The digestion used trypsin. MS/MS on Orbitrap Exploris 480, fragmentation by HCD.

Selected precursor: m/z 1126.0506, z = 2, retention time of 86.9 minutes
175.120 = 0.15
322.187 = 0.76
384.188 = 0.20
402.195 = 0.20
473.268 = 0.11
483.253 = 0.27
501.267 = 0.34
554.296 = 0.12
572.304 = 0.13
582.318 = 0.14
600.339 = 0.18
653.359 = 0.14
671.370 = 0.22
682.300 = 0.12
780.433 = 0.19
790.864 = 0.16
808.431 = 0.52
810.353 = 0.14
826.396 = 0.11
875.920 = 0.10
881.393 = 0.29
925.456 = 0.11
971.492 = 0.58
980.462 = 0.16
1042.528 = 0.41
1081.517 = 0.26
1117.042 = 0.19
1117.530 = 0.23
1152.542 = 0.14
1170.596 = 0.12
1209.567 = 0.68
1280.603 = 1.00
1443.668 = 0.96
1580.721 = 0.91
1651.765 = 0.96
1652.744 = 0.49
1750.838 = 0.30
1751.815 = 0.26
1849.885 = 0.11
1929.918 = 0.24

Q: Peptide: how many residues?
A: It contains 22 residues.

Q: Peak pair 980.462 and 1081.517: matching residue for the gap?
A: The distance between the peaks is 101.055, which fits the residue mass of threonine (T), 101.048.

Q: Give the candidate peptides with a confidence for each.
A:
1. ASGSVVVAHYAGATVAQMNDFR [confident, 99%]

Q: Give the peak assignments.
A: 175.120 is y1, 322.187 is y2, 682.300 is y5, 810.353 is y6, 881.393 is y7, 980.462 is y8, 1081.517 is y9, 1152.542 is y10, 1209.567 is y11, 1280.603 is y12, 1443.668 is y13, 1580.721 is y14, 790.864 is y14++, 1651.765 is y15, 826.396 is y15++, 1750.838 is y16, 875.920 is y16++, 1849.885 is y17, 925.456 is y17++, 402.195 is b5, 501.267 is b6, 600.339 is b7, 671.370 is b8, 808.431 is b9, 971.492 is b10, 1042.528 is b11, 1170.596 is b13, 1929.918 is b20, 384.188 is b5-H2O, 483.253 is b6-H2O, 582.318 is b7-H2O, 653.359 is b8-H2O, 473.268 is a6, 780.433 is a9, 1117.042 is prec-H2O++, 1117.530 is prec-NH3++

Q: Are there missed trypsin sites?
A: There are none.